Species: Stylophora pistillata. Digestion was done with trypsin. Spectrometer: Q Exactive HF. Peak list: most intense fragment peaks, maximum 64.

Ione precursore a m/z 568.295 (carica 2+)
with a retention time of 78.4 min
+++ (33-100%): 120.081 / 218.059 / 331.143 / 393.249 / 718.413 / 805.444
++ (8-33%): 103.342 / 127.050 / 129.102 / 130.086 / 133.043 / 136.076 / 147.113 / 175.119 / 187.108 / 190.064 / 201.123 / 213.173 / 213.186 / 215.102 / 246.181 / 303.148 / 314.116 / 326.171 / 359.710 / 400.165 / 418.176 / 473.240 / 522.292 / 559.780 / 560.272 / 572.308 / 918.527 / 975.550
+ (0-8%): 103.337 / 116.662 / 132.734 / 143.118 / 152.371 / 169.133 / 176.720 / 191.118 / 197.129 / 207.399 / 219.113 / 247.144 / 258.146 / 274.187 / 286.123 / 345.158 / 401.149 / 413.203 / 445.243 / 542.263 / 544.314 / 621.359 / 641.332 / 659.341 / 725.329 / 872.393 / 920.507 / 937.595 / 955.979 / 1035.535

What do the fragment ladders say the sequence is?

With a charge of 2+, the precursor at m/z 568.295 amounts to 1134.575 Da as a neutral molecule.

Take water plus a proton (19.018) as the start and read the y series from the C-terminus:
y1 147.113: +128.095 = K
y2 246.181: +99.068 = V
y3 393.249: +147.068 = F
y4 522.292: +129.043 = maybe E
y5 621.359: +99.067 = V
y6 718.413: +97.054 = P
y7 805.444: +87.031 = S
y8 918.527: +113.083 = L/I
y9 975.550: +57.023 = G
Step from the last y ion to MH+: 160.03 = C(+57.02)

b-ion ladder, read starting at the N-terminus, from a single proton (1.007):
b2 218.059: +217.052 = possibly C(+57.02) + G (order not shown)
b3 331.143: +113.084 = L/I
b4 418.176: +87.033 = S

What the steps support is C[Carbamidomethyl]GLSPV{129.043}FVK; they leave the rest open. Leu and Ile weigh the same, so both are written L.

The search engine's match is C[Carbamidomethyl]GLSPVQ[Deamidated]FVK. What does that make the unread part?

129.043 Da is Q[Deamidated], whose residues add up to 129.043.
Its calculated mass is 1134.574 Da, and the precursor gives 1134.575.

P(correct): 0.99
Assignments: Imm-F (120.081), y1-H2O (129.102), y1-NH3 (130.086), a1 (133.043), y1 (147.113), PV-CO internal (169.133), a2 (190.064), PV internal (197.129), LS internal (201.123), b2 (218.059), y2 (246.181), FV internal (247.144), GLS internal (258.146), a3 (303.148), PVQ[Deamidated] internal (326.171), b3 (331.143), y6²⁺ (359.710), y3 (393.249), b4-H2O (400.165), SPVQ[Deamidated] internal (413.203), b4 (418.176), PVQ[Deamidated]F internal (473.240), y4 (522.292), precursor-NH3²⁺ (559.780), PVQ[Deamidated]FV internal (572.308), y5 (621.359), y6 (718.413), b7-H2O (725.329), y7 (805.444), b8-H2O (872.393), y8 (918.527), y9 (975.550)